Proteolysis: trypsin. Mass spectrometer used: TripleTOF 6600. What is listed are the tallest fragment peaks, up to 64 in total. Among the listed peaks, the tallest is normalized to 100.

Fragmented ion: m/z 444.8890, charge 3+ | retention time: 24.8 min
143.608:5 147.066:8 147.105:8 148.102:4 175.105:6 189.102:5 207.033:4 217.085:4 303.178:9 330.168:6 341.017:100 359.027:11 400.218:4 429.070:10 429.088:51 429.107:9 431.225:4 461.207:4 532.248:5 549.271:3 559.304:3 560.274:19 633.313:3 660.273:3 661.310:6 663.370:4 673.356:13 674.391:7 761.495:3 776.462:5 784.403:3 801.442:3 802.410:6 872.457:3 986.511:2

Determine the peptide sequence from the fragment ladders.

The precursor m/z of 444.8890 at charge 3+ translates to a neutral mass of 1331.645 Da.

y series read C-terminus first; origin at water plus a proton (19.018):
y2 303.178: +284.160 = perhaps Q + R (order unknown)
y3 431.225: +128.047 = Q
y4 560.274: +129.049 = E
y5 673.356: +113.082 = L/I
y7 872.457: +199.101 = perhaps A + Q (order unknown)
What is left from the last y ion to MH+: 460.20 = an unassigned stretch

From a start of one proton (1.007), the b ions read from the N-terminal end:
b2 217.085: +216.078 = perhaps D + T, or E + S (order unknown)
b3 330.168: +113.083 = L/I
b4 461.207: +131.039 = M
b5 532.248: +71.041 = A

b 532.248 plus y 673.356 differs from the neutral mass plus two protons by 128.06 = Q

Reading, N- to C-terminus: {216.078}LMAQLEQ{284.160} (unresolved stretches are given as masses). Mass does not tell L from I, so L stands for either.

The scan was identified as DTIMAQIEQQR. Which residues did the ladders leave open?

216.078 Da is DT, whose residues add up to 216.075.
284.160 Da is QR, whose residues add up to 284.160.
Peptide mass: 1331.650 Da (calculated).

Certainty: 99%
Peak annotations: b(2) (217.085), y(2) (303.178), b(3) (330.168), y(3) (431.225), b(4) (461.207), b(5) (532.248), y(4) (560.274), y(5) (673.356), y(6)-NH3 (784.403), y(6) (801.442), y(7) (872.457), y(8)-NH3 (986.511)